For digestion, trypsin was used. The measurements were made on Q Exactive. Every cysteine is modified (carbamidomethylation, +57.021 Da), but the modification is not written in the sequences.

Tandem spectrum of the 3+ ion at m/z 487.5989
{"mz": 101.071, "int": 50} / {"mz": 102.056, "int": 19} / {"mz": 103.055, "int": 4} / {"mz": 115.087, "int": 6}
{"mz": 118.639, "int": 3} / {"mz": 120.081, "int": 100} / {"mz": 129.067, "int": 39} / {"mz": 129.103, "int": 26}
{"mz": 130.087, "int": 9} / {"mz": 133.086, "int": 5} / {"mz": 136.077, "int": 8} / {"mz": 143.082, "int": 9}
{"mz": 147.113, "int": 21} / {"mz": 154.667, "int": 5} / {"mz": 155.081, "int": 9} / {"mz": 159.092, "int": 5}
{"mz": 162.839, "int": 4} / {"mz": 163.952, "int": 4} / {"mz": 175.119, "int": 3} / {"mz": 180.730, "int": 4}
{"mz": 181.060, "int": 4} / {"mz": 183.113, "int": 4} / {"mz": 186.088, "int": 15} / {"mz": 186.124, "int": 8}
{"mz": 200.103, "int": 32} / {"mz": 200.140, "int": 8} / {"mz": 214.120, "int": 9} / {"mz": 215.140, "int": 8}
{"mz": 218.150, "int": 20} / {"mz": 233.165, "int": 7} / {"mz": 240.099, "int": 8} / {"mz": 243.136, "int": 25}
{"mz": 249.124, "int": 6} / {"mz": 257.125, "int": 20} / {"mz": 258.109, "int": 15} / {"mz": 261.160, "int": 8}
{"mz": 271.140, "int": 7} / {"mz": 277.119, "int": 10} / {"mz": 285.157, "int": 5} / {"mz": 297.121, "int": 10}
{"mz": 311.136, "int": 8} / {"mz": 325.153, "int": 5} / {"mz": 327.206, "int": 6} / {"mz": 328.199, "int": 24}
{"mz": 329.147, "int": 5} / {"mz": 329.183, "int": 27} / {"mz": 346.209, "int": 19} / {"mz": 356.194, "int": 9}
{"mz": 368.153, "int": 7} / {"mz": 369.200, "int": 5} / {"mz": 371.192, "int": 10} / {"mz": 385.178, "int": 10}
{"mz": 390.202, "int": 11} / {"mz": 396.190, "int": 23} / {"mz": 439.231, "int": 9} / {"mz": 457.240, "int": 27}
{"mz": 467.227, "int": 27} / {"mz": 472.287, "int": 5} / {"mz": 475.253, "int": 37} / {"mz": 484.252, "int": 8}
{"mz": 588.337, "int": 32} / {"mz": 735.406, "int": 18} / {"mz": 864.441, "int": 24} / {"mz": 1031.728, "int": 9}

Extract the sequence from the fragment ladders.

The uncharged mass of the precursor at m/z 487.5989 (3+) is 1459.775 Da.

Starting from water plus a proton (19.018), the y series reads from the C-terminus:
y1 147.113: +128.095 = K
y2 218.150: +71.037 = A
y3 346.209: +128.059 = Q
y4 475.253: +129.044 = E
y5 588.337: +113.084 = L/I
y6 735.406: +147.069 = F
y7 864.441: +129.035 = E
Subtract the last y ion from the whole peptide (MH+): 596.34 = an unassigned stretch

Reading the b ions from the N-terminus, with a proton (1.007) as the start:
b? 129.067: +128.060 = maybe Q, or A + G; order not shown
b? 200.103: +71.036 = A
b? 271.140: +71.037 = A
b? 484.252: +213.112 = maybe G + R, or N + V; order not shown

From b 484.252, y 864.441 and the neutral mass: 113.10 = L/I

What the steps support is <gap 128.060>AA<gap 213.112>LEFLEQAK; they leave the rest open. Read L as L or I.

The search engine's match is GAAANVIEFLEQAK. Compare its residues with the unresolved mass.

128.060 Da is GA, whose residues add up to 128.059.
213.112 Da is NV, whose residues add up to 213.111.
Its calculated mass is 1459.767 Da, and the precursor gives 1459.775.

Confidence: 0.99
Assigned peaks: 120.08 = imm F, 101.07 = a2+, 129.07 = b2+, 475.25 = y4+, 200.10 = b3+, 588.34 = y5+, 457.24 = y4-H2O+, 329.18 = y3-NH3+, 467.23 = b6-NH3+, 129.10 = y1-H2O+, 243.14 = IE internal, 328.20 = y3-H2O+, 864.44 = y7+, 147.11 = y1+, 218.15 = y2+, 257.13 = AAN internal, 346.21 = y3+, 102.06 = imm E, 735.41 = y6+, 258.11 = EQ internal, 186.09 = AN internal, 390.20 = IEF internal, 277.12 = EF internal, 371.19 = LEQ internal, 214.12 = NV internal, 356.19 = AANV internal, 130.09 = y1-NH3+, 143.08 = AA internal, 200.14 = y2-H2O+, 215.14 = IE-CO internal, 484.25 = b6+, 240.10 = EQ-H2O internal, 186.12 = NV-CO internal, 261.16 = FL internal, 311.14 = EQA-H2O internal, 233.17 = FL-CO internal, 271.14 = b4+, 368.15 = b5-NH3+, 115.09 = AA-CO internal, 249.12 = EF-CO internal, 329.15 = EQA internal, 285.16 = ANV internal